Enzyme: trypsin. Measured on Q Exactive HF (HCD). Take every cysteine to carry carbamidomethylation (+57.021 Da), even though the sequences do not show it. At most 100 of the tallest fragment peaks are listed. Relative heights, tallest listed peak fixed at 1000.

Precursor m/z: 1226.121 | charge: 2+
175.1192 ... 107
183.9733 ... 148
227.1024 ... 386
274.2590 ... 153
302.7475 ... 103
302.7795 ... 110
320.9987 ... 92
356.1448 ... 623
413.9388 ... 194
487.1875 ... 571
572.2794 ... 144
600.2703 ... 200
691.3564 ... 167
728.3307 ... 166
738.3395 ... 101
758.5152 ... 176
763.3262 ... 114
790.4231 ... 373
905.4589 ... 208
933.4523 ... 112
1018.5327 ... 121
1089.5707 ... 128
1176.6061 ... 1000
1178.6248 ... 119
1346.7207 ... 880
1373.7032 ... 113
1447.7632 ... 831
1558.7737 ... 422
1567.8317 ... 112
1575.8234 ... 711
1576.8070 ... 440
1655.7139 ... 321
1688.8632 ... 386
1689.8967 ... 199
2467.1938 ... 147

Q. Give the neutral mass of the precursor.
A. By the relation M = (m/z − 1.00728) × 2, M is 2450.227 Da.

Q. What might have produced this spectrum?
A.
  IYPEEMIQTGISAIDVMNSIAR: 99%

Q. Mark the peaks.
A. 175.1192: y1 | 691.3564: y6 | 790.4231: y7 | 905.4589: y8 | 1018.5327: y9 | 1089.5707: y10 | 1176.6061: y11 | 1346.7207: y13 | 1447.7632: y14 | 1575.8234: y15 | 763.3262: b6 | 1558.7737: y15-NH3 | 227.1024: internal PE | 356.1448: internal PEE | 487.1875: internal PEEM | 600.2703: internal PEEMI | 728.3307: internal PEEMIQ

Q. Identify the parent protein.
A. V-type proton ATPase subunit B (Vha55, P31409), residues 143 to 164.

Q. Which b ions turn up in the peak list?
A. b6.

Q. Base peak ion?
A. That peak, m/z 1176.6061, is y11: the last 11 residues (SAIDVMNSIAR), charge 1+.